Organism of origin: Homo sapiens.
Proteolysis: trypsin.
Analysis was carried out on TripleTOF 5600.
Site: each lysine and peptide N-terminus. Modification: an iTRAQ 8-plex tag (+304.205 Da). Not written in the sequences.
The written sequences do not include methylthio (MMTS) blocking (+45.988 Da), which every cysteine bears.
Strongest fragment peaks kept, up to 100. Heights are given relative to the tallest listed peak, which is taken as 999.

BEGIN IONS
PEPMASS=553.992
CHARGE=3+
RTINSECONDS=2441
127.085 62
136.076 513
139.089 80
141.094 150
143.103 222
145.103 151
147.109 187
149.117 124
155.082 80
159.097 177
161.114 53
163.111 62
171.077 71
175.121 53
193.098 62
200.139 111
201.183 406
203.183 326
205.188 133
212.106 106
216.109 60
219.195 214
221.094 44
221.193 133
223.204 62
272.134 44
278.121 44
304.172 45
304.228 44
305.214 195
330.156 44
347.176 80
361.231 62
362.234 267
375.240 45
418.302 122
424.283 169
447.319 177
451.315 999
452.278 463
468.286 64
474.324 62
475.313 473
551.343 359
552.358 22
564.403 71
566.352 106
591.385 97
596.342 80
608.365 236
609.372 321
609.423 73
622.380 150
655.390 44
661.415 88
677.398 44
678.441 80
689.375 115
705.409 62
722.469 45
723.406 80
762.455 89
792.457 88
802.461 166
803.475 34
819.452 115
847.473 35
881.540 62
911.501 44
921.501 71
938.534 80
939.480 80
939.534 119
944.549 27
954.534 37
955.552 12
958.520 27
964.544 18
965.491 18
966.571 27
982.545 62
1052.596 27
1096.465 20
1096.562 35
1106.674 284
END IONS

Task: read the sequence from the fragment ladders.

The precursor appears at m/z 553.992 with charge 3+; its neutral mass is 1658.954 Da.

y series, reading in from the C-terminus, initial value water plus a proton (19.018):
y1 451.315: +432.297 = K(+304.21)
y2 564.403: +113.088 = L/I
y3 678.441: +114.038 = N
y(n) 955.552: +277.111 = tentatively N + Y, order unknown
y(n) 1052.596: +97.044 = P
Delta (MH+ - last y): 607.37 = tentatively F + R, after taking off the terminal +304.21, order unknown

Starting from a proton (1.007), the b series reads from the N-terminus:
b1 452.278: +451.271 = F with the terminal +304.21
b2 551.343: +99.065 = V
b3 608.365: +57.022 = G
b4 705.409: +97.044 = P
b(n) 819.452: +114.043 = maybe N, or G + G
b(n) 1096.562: +277.110 = tentatively N + Y, order unknown
Final b -> MH+ less water: 545.39 = tentatively K(+304.21) + L/I, order unknown

The complement of y 678.441 lies 163.08 from b 819.452: Y

These singly charged ions give only part of the sequence: FVGP<114.043>YNLK. L stands for leucine or isoleucine, which have the same mass.

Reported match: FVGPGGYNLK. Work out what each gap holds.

Gap 114.043 -> GG (114.043)
Peptide mass: 1658.961 Da (calculated).

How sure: 99%
Peak assignments:
  451.315 y1
  564.403 y2
  678.441 y3
  955.552 y6
  1052.596 y7
  452.278 b1
  551.343 b2
  608.365 b3
  705.409 b4
  762.455 b5
  819.452 b6
  982.545 b7
  1096.562 b8
  661.415 y3-NH3
  938.534 y6-NH3
  596.342 y9-NH3^2
  424.283 a1
  954.534 a7
  136.076 Imm-Y